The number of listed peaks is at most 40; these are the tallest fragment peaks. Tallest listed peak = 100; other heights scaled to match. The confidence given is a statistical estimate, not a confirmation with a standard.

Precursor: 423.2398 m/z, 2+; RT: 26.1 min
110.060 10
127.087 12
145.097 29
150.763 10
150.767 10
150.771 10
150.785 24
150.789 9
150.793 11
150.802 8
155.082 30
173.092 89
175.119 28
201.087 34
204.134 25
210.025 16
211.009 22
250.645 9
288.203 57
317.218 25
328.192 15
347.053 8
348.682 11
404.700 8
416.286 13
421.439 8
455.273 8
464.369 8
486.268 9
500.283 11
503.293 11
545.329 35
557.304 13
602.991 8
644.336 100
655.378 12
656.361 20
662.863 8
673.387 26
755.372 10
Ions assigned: 145.097 a2; 155.082 b2-H2O; 173.092 b2; 204.134 y2; 317.218 y3; 328.192 y6-H2O^2+; 416.286 y4; 545.329 y5; 655.378 y6-H2O; 656.361 y6-NH3; 673.387 y6
Leading candidate: ATQEVLGK (0.99)
Mods: none | Molecular formula: C36H64N10O13 | Precursor mass error: -0.5 ppm | Bonds covered: 5 of 7 | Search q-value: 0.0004 | Source protein: RING-type E3 ubiquitin transferase (CHLRE_09g389450v5, A0A2K3DDL6) | Residues: 159-166 | Observed mass: 844.465 Da | Order not fixed by the main ion series: A1-T2, G7-K8

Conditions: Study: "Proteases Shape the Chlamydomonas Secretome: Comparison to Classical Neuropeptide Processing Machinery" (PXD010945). Derived from Chlamydomonas reinhardtii. Sample details: material: soluble secretome of mating gametes; extract: SDS-PAGE gel slice, tryptic digest. Proteolytic enzyme: trypsin. MS used: Orbitrap Fusion.